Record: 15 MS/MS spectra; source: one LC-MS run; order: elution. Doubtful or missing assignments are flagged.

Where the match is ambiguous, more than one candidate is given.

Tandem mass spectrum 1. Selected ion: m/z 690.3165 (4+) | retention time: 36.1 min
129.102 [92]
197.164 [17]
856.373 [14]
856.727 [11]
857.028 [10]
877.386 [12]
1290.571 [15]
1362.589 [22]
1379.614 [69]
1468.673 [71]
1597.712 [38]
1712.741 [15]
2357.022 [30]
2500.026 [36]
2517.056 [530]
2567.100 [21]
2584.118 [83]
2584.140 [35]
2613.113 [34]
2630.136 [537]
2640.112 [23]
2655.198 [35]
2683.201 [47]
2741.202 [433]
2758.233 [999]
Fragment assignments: 1468.673 y12, 1597.712 y13 +E, 1712.741 y14 +D, 2357.022 y20, 2517.056 y21 +C[Carbamidomethyl], 2630.136 y22 +I, 877.386 y22^3, 1290.571 b11, 2584.140 b21, 2683.201 b22 +V, 2500.026 y21-NH3, 2613.113 y22-NH3, 2567.100 b21-NH3, 2655.198 a22, 1379.614 precursor^2, 2758.233 precursor
Proposed peptides:
  KIC[Carbamidomethyl]TRSGNEDEFRDMVTRC[Carbamidomethyl]NNVG	fairly confident, 90%
Precursor mass error: -0.4 ppm; Explained intensity: 78%

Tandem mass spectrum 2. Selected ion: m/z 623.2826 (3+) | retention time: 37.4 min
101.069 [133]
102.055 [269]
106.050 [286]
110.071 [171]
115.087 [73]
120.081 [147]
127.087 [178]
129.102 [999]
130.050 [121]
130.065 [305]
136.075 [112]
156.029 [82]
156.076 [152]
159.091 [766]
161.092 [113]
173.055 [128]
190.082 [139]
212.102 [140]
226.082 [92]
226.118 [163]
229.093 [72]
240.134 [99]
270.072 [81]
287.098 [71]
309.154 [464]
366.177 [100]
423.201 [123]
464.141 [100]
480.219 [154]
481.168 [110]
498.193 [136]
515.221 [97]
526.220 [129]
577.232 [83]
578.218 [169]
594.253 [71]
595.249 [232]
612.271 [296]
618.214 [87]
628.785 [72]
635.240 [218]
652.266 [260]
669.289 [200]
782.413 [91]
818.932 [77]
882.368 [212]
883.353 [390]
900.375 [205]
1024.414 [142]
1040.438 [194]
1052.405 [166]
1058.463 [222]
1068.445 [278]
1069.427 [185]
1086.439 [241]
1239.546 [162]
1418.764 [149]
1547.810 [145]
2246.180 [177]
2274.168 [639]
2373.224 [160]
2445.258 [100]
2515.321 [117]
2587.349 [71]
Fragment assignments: 190.082 y2 +NG, 515.221 y5 +PNN, 612.271 y6 +P, 669.289 y7 +G, 900.375 b8, 1086.439 b9 +W, 628.785 b11^2 +IG, 173.055 y2-NH3, 287.098 y3-NH3, 498.193 y5-NH3, 595.249 y6-NH3, 652.266 y7-NH3, 226.082 b2-NH3, 526.220 b5-NH3, 882.368 b8-H2O, 883.353 b8-NH3, 1068.445 b9-H2O, 1069.427 b9-NH3, 1239.546 b11-NH3, 1058.463 a9, 309.154 int(PPN), 366.177 int(GPPN), 159.091 immonium W
Proposed peptides:
  QNGKDQNDWIGPPNNNG	fairly confident, 90%
Precursor mass error: +0.8 ppm; Explained intensity: 42%

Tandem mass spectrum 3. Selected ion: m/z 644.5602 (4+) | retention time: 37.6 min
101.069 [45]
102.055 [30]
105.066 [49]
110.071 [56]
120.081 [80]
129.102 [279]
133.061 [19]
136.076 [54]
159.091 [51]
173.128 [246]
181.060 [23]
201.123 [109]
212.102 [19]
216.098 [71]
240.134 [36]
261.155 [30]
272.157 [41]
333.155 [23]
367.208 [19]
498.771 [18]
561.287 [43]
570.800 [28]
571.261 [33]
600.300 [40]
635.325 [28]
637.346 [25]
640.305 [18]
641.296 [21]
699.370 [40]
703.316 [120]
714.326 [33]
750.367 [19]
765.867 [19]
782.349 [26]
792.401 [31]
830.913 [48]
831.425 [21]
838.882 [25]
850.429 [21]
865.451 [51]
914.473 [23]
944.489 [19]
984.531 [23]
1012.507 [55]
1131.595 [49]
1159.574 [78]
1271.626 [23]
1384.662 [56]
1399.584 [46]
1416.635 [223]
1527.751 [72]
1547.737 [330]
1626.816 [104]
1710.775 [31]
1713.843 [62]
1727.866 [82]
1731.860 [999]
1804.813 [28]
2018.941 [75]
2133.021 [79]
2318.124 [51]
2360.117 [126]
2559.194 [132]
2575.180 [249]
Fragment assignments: 133.061 y1 +N, 261.155 y2 +K, 703.316 y6, 1416.635 y13, 782.349 y14^2 +F, 1710.775 y15 +F, 2360.117 y21, 216.098 b2 +SQ, 637.346 b6, 865.451 b8 +LD, 1012.507 b9 +F, 1159.574 b10 +F, 1399.584 y13-NH3, 367.208 b7-NH3^2, 1131.595 a10, 640.305 precursor-NH3^4, 571.261 int(PGC[Carbamidomethyl]QK), 102.055 immonium E, 110.071 immonium H, 120.081 immonium F
Proposed peptides:
  SQKVGHLDFFPNGGKEMPGC[Carbamidomethyl]QKN	fairly confident, 90%
Precursor mass error: +0.4 ppm; Explained intensity: 24%; Protein: Pancreatic lipase-related protein 2 (Pnliprp2, P17892); Taxon: Mus musculus

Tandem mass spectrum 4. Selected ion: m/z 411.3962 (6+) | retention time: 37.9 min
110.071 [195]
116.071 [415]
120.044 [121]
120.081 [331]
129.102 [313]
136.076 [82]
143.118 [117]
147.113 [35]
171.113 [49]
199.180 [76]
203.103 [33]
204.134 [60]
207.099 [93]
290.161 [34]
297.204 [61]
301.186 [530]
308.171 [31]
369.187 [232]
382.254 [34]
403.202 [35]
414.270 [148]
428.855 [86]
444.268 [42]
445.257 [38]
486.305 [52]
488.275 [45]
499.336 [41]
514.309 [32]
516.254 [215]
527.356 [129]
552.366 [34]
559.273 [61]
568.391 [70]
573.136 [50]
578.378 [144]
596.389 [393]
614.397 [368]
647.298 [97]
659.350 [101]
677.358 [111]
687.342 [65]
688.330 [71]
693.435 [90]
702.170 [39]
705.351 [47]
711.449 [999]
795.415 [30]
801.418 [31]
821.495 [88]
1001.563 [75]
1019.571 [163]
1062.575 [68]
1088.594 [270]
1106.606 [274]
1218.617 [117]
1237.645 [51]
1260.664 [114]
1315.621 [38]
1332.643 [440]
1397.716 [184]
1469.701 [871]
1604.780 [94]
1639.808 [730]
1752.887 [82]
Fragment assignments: 116.071 y1 +P, 486.305 y4 +RLT, 614.397 y5 +K, 711.449 y6 +P, 171.113 b2 +LG, 1019.571 b9, 1106.606 b10 +S, 1237.645 b11 +M, 1752.887 b15, 596.389 y5-H2O, 693.435 y6-H2O, 1001.563 b9-H2O, 1088.594 b10-H2O, 143.118 a2, 308.171 int(GLH), 369.187 int(PRD), 382.254 int(PKR), 499.336 int(KRLT), 516.254 int(FPRD), 110.071 immonium H, 120.081 immonium F
Proposed peptides:
  LGLHNVRQTSMFPRDPKRLTP	fairly confident, 90%
Precursor mass error: +0.3 ppm; Explained intensity: 44%; Protein: Aspartate--tRNA ligase, cytoplasmic (Dars1, Q922B2); Taxon: Mus musculus

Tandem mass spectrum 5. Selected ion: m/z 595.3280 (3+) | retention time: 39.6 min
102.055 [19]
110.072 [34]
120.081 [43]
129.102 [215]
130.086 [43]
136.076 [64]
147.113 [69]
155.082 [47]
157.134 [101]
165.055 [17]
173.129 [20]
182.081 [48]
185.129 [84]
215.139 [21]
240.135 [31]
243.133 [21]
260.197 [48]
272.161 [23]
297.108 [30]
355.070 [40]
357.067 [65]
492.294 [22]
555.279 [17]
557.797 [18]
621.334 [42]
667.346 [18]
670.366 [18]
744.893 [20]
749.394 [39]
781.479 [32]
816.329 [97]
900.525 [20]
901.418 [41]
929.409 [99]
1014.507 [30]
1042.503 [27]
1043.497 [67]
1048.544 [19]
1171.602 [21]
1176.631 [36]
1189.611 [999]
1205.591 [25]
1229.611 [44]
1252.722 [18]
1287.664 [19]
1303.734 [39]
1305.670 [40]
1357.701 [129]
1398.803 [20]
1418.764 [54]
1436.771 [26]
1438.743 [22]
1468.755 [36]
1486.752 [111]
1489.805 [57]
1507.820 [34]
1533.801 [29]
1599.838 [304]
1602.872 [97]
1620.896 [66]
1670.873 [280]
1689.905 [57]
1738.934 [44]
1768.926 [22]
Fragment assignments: 182.081 y1 +Y, 297.108 y2 +D, 557.797 y9^2, 1229.611 y10 +D, 1357.701 y11 +K, 1486.752 y12 +E, 1599.838 y13 +L, 1670.873 y14 +A, 185.129 b2 +LA, 1602.872 b14, 1468.755 y12-H2O, 1398.803 b12-H2O, 157.134 a2, 102.055 immonium E, 136.076 immonium Y
Proposed peptides:
  LALEKDYVRTKVADY	fairly confident, 90%
Precursor mass error: +5.9 ppm; Explained intensity: 32%

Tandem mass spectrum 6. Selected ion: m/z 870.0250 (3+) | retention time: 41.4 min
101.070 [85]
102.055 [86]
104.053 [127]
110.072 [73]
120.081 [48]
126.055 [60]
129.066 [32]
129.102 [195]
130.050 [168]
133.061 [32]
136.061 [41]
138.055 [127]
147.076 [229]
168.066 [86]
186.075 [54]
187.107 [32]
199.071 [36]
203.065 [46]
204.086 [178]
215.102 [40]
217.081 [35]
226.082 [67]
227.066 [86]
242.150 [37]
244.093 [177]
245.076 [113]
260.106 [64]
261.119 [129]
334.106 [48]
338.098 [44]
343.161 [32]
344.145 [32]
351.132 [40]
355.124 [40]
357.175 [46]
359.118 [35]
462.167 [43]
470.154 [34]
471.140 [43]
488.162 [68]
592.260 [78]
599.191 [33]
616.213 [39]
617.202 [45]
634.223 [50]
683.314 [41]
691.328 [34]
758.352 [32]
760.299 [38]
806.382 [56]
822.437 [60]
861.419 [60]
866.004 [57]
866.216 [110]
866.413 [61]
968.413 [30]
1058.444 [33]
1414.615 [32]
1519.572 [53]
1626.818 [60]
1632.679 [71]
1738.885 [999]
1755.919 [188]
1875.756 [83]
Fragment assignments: 147.076 y1 +Q, 261.119 y2 +N, 203.065 b2 +SD, 334.106 b3 +M, 462.167 b4 +Q, 634.223 b6 +GD, 1519.572 b14, 760.299 b14^2, 1632.679 b15 +L, 1875.756 b17 +QD, 129.066 y1-H2O, 130.050 y1-NH3, 244.093 y2-NH3, 488.162 y4-NH3, 617.202 y5-NH3, 616.213 b6-H2O, 343.161 int(QDV), 344.145 int(DVE), 357.175 int(LQD), 359.118 int(DEN), 101.070 immonium Q, 102.055 immonium E, 104.053 immonium M
Proposed peptides:
  SDMQGDGEEQNKEALQDVEDENQ	fairly confident, 90%
Precursor mass error: +0.7 ppm; Explained intensity: 33%; Protein: 14-3-3 protein epsilon (Ywhae, P62259); Taxon: Mus musculus

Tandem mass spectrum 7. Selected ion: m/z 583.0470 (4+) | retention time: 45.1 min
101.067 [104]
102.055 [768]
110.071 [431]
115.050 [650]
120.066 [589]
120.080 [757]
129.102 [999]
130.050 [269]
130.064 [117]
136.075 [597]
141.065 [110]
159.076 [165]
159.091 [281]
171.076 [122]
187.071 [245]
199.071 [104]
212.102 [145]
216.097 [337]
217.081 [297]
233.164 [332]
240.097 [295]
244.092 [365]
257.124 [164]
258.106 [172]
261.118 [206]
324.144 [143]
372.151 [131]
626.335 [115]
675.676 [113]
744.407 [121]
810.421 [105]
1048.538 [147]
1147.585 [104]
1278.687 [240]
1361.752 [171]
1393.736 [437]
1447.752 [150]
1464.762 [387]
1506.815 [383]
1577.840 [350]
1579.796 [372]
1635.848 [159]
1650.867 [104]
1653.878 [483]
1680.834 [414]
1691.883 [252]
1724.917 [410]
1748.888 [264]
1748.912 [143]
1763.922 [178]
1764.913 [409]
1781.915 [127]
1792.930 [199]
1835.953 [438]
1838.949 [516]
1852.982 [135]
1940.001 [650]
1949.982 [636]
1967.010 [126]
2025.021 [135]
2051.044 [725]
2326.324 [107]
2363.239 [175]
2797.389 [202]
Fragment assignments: 120.066 y1 +T, 115.050 b2 +GG, 244.092 b3 +E, 372.151 b4 +Q, 2025.021 b18, 675.676 b18^3, 1048.538 b19^2 +A, 102.055 y1-H2O, 217.081 y2-NH3, 1680.834 y15-NH3, 1792.930 y16-H2O, 1940.001 y17-H2O, 216.097 a3, 258.106 int(DAA), 110.071 immonium H, 120.080 immonium F, 136.075 immonium Y
Proposed peptides:
  GGEQFIDAAKIIRHPNYNANT	fairly confident, 90%
Precursor mass error: -0.9 ppm; Explained intensity: 35%; Protein: trypsin (Prss3b, Q9CPN9); Taxon: Mus musculus

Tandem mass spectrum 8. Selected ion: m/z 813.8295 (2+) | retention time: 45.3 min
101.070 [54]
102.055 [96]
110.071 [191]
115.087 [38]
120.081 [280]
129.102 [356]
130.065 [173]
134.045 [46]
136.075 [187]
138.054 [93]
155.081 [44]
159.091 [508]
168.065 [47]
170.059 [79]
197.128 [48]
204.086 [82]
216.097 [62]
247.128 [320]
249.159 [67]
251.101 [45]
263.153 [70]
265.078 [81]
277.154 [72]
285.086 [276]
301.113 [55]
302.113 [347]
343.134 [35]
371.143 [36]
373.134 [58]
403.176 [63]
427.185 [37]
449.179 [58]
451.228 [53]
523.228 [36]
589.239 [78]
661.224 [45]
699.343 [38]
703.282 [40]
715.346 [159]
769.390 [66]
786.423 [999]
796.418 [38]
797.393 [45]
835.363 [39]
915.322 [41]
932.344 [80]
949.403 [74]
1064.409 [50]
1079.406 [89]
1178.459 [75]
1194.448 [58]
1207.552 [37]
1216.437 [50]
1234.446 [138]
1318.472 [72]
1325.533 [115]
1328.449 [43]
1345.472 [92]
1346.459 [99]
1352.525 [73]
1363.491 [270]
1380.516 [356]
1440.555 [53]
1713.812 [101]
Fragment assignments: 134.045 y1 +D, 247.128 y2 +I, 835.363 y7, 949.403 y8 +N, 1064.409 y9 +D, 1178.459 y10 +N, 1325.533 y11 +F, 1440.555 y12 +D, 302.113 b2 +WD, 449.179 b3 +F, 1194.448 b9, 1380.516 b11 +GE, 661.224 b5-NH3, 1234.446 b10-NH3, 1363.491 b11-NH3, 1352.525 a11, 301.113 int(NGE), 403.176 int(NKC[Carbamidomethyl]), 102.055 immonium E, 120.081 immonium F, 159.091 immonium W
Proposed peptides:
  WDFNDNKC[Carbamidomethyl]NGEID	confident, 99%
Precursor mass error: +1.7 ppm; Explained intensity: 41%

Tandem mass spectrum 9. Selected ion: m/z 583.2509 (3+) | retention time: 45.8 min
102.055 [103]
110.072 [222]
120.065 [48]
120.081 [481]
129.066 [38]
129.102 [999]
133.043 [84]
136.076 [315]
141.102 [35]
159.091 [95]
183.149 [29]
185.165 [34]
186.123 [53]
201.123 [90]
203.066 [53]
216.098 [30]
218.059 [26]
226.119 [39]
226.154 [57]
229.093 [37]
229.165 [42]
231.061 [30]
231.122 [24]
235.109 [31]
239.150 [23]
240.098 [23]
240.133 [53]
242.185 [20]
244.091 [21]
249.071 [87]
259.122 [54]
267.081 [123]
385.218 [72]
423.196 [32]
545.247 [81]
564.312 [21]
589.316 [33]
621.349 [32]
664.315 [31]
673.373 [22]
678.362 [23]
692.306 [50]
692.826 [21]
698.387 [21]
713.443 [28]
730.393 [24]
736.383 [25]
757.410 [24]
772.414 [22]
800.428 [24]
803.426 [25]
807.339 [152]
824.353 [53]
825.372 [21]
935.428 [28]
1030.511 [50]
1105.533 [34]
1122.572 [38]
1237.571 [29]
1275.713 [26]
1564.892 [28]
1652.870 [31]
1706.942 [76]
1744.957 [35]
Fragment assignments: 249.071 y2 +DD, 385.218 b3 +REV, 545.247 b4 +C[Carbamidomethyl], 692.306 b5 +F, 807.339 b6 +D, 935.428 b7 +K, 1105.533 b9 +LG, 231.061 y2-H2O, 1030.511 b8-H2O, 664.315 a5, 102.055 immonium E, 120.081 immonium F, 133.043 immonium C(cam)
Proposed peptides:
  REVC[Carbamidomethyl]FDKLGC[Carbamidomethyl]FSDD	confident, 99%
Precursor mass error: -1.9 ppm; Explained intensity: 28%

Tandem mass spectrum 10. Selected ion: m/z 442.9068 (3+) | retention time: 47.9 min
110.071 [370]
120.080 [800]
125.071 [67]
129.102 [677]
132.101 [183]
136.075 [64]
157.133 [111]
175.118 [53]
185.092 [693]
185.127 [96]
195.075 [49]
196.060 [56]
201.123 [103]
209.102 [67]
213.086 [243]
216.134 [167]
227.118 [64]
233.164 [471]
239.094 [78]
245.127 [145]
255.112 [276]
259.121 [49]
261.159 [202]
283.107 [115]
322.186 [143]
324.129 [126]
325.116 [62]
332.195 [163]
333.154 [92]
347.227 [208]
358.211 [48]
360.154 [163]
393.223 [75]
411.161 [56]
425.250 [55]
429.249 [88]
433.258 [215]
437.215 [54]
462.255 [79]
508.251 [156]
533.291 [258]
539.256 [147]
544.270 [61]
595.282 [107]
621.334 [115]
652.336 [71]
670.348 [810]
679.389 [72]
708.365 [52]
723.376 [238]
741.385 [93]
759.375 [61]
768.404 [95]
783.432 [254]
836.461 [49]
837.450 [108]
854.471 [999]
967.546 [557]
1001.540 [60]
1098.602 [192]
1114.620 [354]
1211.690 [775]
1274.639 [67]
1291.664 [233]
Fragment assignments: 132.101 y1 +L, 347.227 y3 +SK, 462.255 y4 +D, 533.291 y5 +A, 670.348 y6 +H, 783.432 y7 +I, 854.471 y8 +A, 967.546 y9 +I, 1114.620 y10 +F, 213.086 b2 +DP, 360.154 b3 +F, 544.270 b5 +IA, 652.336 y6-H2O, 836.461 y8-H2O, 837.450 y8-NH3, 195.075 b2-H2O, 185.092 a2, 157.133 int(IA-CO), 185.127 int(IA), 209.102 int(HA), 216.134 int(SK), 233.164 int(FI-CO), 245.127 int(PF), 261.159 int(FI), 322.186 int(AIH), 324.129 int(HAD), 332.195 int(FIA), 358.211 int(PFI), 393.223 int(AIHA), 411.161 int(HADS), 429.249 int(PFIA), 437.215 int(IHAD), 679.389 int(PFIAIH), 110.071 immonium H, 120.080 immonium F
Proposed peptides:
  DPFIAIHADSKL	confident, 99%
Precursor mass error: +0.5 ppm; Explained intensity: 66%

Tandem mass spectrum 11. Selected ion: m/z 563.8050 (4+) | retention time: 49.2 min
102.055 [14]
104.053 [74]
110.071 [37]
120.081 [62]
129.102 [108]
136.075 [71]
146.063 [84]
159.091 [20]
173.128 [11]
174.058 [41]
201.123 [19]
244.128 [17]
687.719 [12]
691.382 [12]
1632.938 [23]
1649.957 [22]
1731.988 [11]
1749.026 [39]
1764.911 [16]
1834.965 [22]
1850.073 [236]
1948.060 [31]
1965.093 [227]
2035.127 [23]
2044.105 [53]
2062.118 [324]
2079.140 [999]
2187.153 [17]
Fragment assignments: 1649.957 y13, 1749.026 y14 +V, 1850.073 y15 +T, 1965.093 y16 +D, 2079.140 y17 +N, 174.058 b1 +[Acetyl]-M, 1632.938 y13-NH3, 1731.988 y14-NH3, 1948.060 y16-NH3, 2062.118 y17-NH3, 146.063 a1, 173.128 int(TV-CO), 201.123 int(TV), 104.053 immonium M, 120.081 immonium F
Proposed peptides:
  [Acetyl]-MNDTVTIRTRKFMTNRLL	tentative, 45%
  [Acetyl]-MNDTVTLRTRKFMTNRLL	tentative, 45%

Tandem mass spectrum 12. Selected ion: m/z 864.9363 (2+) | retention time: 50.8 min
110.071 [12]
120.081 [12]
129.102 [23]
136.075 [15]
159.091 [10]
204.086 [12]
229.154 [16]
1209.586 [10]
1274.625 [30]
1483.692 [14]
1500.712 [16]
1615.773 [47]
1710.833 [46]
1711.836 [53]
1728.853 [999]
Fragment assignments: 229.154 y2 +PI, 1274.625 y9, 1209.586 b9, 1500.712 b11 +YQ, 1483.692 b11-NH3, 1728.853 precursor, 136.075 immonium Y, 159.091 immonium W
Proposed peptides:
  NPSRPWWERYQPI	fairly confident, 90%
Precursor mass error: +2.8 ppm; Explained intensity: 84%

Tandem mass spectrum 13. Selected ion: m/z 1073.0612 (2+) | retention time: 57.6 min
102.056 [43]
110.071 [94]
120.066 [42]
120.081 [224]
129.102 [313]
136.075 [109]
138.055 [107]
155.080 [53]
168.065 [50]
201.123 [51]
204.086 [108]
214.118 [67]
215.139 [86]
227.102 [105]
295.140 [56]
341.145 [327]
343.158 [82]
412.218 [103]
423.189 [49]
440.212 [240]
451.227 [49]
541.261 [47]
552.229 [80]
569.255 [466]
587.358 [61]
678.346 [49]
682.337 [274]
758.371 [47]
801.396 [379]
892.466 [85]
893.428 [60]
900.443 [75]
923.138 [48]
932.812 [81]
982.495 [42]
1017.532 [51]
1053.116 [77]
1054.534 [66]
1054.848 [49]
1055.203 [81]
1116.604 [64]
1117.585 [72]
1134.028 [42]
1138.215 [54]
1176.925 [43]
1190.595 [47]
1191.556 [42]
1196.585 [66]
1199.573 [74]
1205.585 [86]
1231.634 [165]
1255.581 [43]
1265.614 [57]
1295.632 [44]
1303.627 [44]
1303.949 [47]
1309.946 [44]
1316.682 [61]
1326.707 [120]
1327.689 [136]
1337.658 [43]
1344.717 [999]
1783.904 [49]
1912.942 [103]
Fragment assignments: 120.066 y1 +T, 801.396 y7, 587.358 b5, 1017.532 b9, 1116.604 b10 +V, 1231.634 b11 +D, 1344.717 b12 +I, 1783.904 b16, 892.466 b16^2, 102.056 y1-H2O, 215.139 y2-H2O, 1326.707 b12-H2O, 1327.689 b12-NH3, 341.145 int(PEN), 343.158 int(ENV), 440.212 int(PENV), 569.255 int(PENVE), 682.337 int(PENVEI)
Proposed peptides:
  MKTILSNQTVDIPENVEIT	fairly confident, 90%
Precursor mass error: +2.0 ppm; Explained intensity: 52%

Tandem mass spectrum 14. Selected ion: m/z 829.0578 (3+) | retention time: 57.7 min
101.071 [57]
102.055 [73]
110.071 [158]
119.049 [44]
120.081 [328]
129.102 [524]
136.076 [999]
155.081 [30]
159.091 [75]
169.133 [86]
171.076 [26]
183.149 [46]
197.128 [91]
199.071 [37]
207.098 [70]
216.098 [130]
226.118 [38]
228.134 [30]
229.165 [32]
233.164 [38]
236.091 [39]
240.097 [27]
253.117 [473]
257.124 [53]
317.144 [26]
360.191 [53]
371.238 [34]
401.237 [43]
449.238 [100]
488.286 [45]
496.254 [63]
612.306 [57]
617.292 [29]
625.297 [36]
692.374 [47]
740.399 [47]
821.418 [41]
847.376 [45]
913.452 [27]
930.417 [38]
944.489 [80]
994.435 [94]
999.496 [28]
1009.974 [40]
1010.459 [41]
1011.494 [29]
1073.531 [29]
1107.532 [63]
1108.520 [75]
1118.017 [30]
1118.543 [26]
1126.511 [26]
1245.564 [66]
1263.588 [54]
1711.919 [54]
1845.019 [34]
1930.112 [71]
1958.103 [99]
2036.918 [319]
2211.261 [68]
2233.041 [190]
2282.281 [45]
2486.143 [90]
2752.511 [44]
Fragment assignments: 253.117 y2 +YA, 449.238 y4 +PV, 612.306 y5 +Y, 740.399 y6 +K, 944.489 y8 +GF, 1073.531 y9 +E, 216.098 b2 +TN, 317.144 b3 +T, 617.292 b6 +DGK, 847.376 b8 +TE, 994.435 b9 +F, 1107.532 b10 +I, 2036.918 b18, 2233.041 b20 +PV, 1126.511 y20-H2O^2, 199.071 b2-NH3, 1263.588 b12-H2O, 1009.974 b18-H2O^2, 1010.459 b18-NH3^2, 1108.520 b20-NH3^2, 169.133 int(PV-CO), 197.128 int(PV), 360.191 int(YPV), 488.286 int(KYPV), 496.254 int(GFKY), 102.055 immonium E, 120.081 immonium F, 136.076 immonium Y
Proposed peptides:
  TNTDGKTEFISSMEGFKYPVYA	confident, 99%
Precursor mass error: -0.1 ppm; Explained intensity: 62%; Protein: Gamma-glutamyl hydrolase (Ggh, Q9Z0L8); Taxon: Mus musculus

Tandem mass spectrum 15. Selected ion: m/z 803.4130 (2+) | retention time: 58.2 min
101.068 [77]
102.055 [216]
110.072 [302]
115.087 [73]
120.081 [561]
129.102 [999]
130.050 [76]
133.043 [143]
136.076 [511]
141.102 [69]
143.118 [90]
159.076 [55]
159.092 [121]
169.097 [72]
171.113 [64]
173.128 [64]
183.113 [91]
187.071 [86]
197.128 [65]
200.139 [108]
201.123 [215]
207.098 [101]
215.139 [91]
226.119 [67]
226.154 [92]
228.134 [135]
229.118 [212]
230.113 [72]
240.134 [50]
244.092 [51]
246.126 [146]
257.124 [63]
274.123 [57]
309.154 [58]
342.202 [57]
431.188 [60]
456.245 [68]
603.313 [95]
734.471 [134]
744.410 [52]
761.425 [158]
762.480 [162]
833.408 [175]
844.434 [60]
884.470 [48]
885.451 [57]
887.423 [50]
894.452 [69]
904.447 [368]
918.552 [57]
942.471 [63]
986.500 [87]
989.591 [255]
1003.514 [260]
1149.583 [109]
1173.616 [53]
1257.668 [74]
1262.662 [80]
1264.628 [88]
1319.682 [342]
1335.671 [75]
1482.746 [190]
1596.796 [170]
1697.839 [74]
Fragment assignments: 833.408 y7, 904.447 y8 +A, 1003.514 y9 +V, 1264.628 y11 +NF, 229.118 b2 +DL, 342.202 b3 +L, 456.245 b4 +N, 603.313 b5 +F, 1257.668 b11, 102.055 y1-H2O, 230.113 y2-H2O, 887.423 y8-NH3, 201.123 a2, 120.081 immonium F
Proposed peptides:
  DLLNFVAAREQTQT	confident, 99%
Precursor mass error: -2.7 ppm; Explained intensity: 28%; Protein: Cystathionine beta-synthase (Cbs, Q91WT9); Taxon: Mus musculus

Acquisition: Origin (species): Mus musculus. The sample: material: pancreas; extract: peptides, guanidine HCl extraction and solid phase extraction, reduced and alkylated. Proteolytic digestion was not part of the sample preparation. Acquired on Q Exactive.